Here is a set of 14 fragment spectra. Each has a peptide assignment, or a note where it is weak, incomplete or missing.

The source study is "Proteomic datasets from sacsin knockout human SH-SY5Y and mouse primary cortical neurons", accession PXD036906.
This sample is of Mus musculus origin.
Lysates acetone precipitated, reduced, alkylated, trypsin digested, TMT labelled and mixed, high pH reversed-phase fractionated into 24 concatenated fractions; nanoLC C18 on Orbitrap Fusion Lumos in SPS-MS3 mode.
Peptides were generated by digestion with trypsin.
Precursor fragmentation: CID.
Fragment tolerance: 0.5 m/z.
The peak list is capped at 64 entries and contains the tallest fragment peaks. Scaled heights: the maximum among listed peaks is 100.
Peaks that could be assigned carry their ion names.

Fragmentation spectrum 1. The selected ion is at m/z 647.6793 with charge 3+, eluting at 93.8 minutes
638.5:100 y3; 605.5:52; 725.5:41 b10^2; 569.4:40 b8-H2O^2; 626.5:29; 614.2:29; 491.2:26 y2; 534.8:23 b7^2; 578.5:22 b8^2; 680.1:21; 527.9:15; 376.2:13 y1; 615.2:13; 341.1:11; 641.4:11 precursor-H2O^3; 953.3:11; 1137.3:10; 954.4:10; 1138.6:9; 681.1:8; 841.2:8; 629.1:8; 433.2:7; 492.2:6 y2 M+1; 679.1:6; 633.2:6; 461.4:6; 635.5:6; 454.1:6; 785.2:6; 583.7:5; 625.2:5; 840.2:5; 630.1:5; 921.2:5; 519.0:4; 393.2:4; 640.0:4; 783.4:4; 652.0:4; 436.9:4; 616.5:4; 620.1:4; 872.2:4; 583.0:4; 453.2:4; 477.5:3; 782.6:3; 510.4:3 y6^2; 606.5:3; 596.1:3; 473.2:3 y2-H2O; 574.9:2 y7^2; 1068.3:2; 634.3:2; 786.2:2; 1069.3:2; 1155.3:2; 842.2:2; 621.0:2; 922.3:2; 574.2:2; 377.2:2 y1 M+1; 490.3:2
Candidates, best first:
* (tmt)-YGTLQEFSFFDK(tmt) with an M+1 precursor (99%)

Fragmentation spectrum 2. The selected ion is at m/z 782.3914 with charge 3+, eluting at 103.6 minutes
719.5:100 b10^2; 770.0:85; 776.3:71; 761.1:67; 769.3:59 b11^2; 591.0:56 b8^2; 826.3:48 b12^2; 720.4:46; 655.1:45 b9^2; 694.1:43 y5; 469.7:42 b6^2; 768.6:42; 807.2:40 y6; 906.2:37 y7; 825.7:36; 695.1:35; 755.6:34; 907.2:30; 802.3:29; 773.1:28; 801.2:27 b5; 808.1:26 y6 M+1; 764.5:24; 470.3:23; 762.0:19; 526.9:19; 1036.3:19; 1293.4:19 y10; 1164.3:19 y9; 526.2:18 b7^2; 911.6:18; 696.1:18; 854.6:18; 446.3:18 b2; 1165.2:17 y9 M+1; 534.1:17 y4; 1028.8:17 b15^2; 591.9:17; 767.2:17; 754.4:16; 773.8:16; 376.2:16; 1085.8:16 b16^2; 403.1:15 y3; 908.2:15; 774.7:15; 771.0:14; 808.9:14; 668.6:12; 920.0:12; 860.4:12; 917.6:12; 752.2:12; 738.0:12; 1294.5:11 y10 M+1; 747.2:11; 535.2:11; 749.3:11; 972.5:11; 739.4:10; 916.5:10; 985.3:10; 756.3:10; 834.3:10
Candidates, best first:
* (tmt)-TDIIEHLEQ(deam)EVLC(cam)MNNR with an M+1 precursor (45%)
* (tmt)-TDIIEHLEQEVLC(cam)MNN(deam)R with an M+1 precursor (20%)
* (tmt)-TDIIEHLEQEVLC(cam)MN(deam)NR with an M+1 precursor (15%)
* (tmt)-TDIIEHLEQEVLC(cam)MNNR with an M+2 precursor (5%)
A deamidated peptide is hard to tell from a heavier isotope of the unmodified one.

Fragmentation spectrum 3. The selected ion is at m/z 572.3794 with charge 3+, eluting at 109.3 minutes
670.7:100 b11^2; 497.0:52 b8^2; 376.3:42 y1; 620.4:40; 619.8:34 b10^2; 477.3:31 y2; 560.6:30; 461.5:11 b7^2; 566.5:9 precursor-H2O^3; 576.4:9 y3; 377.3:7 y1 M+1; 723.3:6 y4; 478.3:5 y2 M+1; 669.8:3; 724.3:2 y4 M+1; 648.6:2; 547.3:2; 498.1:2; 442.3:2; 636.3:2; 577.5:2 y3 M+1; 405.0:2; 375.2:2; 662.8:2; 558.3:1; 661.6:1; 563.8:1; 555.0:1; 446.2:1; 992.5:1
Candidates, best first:
* (tmt)-ALAPLLLAFVTK(tmt) (90%)

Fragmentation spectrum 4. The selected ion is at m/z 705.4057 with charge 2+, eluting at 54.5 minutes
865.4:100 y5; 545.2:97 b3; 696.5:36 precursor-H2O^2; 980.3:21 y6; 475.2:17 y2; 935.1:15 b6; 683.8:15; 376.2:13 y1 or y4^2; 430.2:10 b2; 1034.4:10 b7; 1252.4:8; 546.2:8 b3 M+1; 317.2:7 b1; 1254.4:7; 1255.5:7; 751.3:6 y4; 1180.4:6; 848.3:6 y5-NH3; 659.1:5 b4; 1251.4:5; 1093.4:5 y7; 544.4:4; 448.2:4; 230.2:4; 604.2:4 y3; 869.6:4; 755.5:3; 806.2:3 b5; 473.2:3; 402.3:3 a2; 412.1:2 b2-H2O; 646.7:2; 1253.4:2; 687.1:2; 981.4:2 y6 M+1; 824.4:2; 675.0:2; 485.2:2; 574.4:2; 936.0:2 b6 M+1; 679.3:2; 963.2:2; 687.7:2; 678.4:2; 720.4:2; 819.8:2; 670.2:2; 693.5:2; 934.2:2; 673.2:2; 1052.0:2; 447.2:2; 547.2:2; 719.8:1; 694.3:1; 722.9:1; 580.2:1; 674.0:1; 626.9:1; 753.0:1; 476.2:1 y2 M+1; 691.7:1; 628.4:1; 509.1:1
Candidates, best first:
* (tmt)-SIN(deam)NFEVK(tmt) (95%)

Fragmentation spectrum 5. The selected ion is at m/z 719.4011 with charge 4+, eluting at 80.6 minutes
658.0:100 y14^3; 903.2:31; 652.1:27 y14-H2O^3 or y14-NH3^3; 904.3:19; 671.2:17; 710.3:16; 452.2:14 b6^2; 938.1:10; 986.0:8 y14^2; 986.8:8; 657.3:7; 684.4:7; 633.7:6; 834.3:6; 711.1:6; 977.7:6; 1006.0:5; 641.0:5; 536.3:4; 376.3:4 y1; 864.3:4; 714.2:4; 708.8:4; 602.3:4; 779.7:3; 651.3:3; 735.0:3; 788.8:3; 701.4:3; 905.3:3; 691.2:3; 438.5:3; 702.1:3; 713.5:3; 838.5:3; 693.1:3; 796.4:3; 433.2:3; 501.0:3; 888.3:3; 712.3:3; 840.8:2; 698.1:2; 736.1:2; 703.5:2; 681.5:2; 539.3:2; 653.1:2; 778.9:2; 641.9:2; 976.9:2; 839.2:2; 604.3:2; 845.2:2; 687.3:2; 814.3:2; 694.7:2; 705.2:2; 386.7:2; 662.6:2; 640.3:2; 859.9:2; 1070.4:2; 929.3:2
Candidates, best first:
* (tmt)-FDWGPAPPTTFK(tmt)PNSPDLAK(tmt) with an M+1 precursor (80%)
* none of these (20%)

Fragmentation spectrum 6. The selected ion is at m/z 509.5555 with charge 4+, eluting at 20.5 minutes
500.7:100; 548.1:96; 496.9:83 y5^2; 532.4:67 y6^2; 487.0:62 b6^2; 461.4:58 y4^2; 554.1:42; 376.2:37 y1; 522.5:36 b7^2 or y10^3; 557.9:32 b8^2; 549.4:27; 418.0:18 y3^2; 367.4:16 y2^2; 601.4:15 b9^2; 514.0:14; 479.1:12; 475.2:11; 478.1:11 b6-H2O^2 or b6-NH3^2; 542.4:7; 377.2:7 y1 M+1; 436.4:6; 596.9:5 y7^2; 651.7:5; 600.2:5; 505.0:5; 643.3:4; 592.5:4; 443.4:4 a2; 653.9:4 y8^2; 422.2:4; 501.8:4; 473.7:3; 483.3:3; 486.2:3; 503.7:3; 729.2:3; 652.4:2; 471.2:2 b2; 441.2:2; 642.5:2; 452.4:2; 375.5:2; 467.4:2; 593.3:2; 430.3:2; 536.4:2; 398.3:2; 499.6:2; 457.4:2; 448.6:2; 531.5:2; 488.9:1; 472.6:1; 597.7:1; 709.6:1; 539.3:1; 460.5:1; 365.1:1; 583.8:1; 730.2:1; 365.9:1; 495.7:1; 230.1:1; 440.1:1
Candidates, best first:
* K(tmt)LEENEAASTK(tmt)K(tmt) (60%)
* (tmt)-KLEENEAASTK(tmt)K(tmt) (35%)
These differ only in where the modification sits.

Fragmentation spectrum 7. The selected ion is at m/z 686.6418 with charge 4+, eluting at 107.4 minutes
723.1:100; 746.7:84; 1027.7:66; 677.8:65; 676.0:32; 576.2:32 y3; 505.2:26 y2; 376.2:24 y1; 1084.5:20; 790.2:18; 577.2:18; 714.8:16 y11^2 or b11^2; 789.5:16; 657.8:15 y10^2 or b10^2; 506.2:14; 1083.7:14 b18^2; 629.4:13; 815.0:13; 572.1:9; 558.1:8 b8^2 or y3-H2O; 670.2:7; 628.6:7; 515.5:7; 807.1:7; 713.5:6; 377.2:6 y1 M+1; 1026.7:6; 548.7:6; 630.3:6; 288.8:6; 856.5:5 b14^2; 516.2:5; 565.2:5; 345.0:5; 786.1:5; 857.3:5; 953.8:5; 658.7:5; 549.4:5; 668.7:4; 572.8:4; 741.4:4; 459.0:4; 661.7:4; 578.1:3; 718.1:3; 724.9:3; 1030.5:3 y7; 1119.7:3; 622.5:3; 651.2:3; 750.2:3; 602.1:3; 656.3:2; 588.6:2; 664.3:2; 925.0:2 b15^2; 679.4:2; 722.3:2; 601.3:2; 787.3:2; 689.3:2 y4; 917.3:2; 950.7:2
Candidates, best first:
* (tmt)-VC(cam)LIQGTIEALNAVHGFIAEK(tmt) with an M+2 precursor (90%)
* (tmt)-VC(cam)LIQGTIEALN(deam)AVHGFIAEK(tmt) with an M+1 precursor (5%)
A deamidated peptide is hard to tell from a heavier isotope of the unmodified one.

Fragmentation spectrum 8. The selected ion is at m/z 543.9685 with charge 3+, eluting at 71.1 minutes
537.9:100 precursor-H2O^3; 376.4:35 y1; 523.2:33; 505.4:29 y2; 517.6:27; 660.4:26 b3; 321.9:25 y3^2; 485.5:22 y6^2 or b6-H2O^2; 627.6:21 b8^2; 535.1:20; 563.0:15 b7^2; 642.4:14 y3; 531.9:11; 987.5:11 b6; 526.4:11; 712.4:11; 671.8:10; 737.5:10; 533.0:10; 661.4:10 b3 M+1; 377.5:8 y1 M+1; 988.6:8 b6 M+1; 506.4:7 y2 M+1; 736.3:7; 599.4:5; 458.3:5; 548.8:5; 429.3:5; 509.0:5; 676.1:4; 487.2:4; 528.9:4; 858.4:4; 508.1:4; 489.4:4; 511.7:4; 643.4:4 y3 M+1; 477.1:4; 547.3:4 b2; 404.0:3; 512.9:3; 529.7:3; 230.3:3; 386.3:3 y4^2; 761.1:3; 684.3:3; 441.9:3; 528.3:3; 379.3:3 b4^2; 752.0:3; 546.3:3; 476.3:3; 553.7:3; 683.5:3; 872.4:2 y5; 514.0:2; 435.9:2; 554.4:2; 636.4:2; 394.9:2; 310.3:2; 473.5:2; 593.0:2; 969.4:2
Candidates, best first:
* (tmt)-MWIPTEHEK(tmt) with an M+1 precursor (99%)

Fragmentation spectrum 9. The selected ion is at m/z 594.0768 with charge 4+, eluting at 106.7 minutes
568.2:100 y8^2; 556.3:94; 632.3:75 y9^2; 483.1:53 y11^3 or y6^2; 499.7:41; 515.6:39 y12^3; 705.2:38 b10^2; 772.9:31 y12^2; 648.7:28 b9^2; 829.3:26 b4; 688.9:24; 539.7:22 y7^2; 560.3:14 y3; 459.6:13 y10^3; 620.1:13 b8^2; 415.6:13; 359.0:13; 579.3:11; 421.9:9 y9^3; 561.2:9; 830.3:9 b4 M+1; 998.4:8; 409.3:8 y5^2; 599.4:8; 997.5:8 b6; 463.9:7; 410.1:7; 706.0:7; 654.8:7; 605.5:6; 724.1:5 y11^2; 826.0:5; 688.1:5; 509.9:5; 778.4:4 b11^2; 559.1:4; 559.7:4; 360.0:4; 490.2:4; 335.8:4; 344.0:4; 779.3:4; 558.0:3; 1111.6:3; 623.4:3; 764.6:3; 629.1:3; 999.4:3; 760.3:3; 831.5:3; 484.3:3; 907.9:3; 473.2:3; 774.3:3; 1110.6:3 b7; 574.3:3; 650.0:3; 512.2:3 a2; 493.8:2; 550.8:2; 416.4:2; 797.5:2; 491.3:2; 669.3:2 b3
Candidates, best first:
* (tmt)-YFEC(cam)PALQGIFTRPSK(tmt) with an M+1 precursor (98%)

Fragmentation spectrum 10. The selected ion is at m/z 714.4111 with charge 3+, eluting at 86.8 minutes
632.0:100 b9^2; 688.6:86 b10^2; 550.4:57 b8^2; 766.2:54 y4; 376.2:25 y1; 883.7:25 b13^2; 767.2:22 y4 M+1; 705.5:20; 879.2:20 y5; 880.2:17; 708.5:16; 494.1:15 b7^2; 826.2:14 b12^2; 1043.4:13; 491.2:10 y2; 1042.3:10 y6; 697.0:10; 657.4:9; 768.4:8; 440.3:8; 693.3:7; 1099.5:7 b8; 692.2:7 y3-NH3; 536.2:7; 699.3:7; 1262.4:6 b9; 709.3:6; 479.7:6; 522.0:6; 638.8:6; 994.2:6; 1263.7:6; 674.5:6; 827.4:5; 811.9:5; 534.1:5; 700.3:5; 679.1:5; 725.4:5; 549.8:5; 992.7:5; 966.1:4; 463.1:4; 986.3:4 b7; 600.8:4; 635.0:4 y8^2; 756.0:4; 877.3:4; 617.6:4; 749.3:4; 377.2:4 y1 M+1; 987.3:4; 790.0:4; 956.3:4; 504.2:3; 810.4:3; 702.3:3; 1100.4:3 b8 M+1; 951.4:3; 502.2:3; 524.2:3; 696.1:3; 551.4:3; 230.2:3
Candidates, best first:
* (tmt)-RPFGVSLLYIGW(diox)DK(tmt) (90%)

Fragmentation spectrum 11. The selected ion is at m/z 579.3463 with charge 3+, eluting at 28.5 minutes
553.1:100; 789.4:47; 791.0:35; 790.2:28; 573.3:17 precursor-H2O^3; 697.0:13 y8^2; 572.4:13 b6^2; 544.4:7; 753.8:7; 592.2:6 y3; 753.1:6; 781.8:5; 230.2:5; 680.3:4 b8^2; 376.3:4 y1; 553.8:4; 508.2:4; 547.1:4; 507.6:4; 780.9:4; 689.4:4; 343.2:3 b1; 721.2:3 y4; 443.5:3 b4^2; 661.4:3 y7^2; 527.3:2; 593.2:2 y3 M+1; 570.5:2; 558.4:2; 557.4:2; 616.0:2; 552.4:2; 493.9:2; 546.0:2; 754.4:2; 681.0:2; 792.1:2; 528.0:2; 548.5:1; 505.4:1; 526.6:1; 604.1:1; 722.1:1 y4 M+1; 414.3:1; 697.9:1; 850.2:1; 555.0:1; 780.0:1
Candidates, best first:
* (tmt)-LANK(tmt)EESEK(tmt) with an M+1 precursor (99%)

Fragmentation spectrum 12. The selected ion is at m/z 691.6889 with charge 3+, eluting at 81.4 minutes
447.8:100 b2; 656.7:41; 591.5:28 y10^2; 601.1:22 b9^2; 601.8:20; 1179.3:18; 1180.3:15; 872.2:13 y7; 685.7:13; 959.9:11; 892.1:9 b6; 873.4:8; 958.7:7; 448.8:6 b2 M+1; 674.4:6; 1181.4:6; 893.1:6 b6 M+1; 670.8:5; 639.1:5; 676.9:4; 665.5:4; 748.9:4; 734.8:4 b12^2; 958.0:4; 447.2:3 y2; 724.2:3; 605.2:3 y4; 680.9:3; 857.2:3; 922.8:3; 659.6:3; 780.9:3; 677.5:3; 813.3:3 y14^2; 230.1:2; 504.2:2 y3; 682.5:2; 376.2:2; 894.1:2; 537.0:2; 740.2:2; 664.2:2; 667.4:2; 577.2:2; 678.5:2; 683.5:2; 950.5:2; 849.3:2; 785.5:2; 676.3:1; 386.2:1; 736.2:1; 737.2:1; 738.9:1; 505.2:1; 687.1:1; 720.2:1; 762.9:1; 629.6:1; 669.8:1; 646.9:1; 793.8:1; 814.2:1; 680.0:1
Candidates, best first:
* (tmt)-MSESLDTADPAVTGAK(tmt), carrying a sodium ion in place of a proton (+21.982 Da) at an undetermined site (90%)

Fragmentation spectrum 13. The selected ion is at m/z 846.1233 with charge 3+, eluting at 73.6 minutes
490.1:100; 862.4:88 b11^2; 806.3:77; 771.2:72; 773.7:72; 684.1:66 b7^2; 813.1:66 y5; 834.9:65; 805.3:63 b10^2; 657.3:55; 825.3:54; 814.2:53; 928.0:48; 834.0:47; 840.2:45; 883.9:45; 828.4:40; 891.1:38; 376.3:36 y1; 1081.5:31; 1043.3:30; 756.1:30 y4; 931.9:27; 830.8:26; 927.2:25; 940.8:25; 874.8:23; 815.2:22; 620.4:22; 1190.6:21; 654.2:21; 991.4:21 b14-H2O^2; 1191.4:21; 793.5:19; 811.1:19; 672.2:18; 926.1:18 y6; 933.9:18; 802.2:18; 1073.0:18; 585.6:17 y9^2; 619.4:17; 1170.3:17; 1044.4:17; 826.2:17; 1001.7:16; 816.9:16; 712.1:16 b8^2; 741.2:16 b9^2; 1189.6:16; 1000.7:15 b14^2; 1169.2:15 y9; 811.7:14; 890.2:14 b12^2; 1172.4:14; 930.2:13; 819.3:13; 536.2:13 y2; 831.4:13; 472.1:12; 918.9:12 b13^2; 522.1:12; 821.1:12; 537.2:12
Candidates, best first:
* (tmt)-FK(tmt)EDFLQGGEIGGYC(cam)K(tmt) with an M+1 precursor (99%)

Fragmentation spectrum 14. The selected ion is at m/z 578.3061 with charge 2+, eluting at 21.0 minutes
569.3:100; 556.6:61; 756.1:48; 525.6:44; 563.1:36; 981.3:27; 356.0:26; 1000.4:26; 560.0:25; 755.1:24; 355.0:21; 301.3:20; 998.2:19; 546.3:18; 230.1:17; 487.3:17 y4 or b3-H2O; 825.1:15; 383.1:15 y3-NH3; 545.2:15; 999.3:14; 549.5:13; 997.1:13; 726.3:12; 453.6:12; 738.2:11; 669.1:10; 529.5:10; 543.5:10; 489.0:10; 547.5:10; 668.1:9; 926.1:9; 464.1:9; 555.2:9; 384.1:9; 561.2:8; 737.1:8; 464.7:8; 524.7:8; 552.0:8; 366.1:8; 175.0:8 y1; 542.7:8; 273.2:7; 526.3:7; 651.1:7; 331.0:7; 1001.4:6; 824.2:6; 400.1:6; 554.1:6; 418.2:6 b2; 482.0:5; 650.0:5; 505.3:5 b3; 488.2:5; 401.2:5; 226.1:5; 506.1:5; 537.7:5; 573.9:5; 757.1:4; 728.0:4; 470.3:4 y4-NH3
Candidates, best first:
* (tmt)-TSSYSPQR with an M+1 precursor (95%)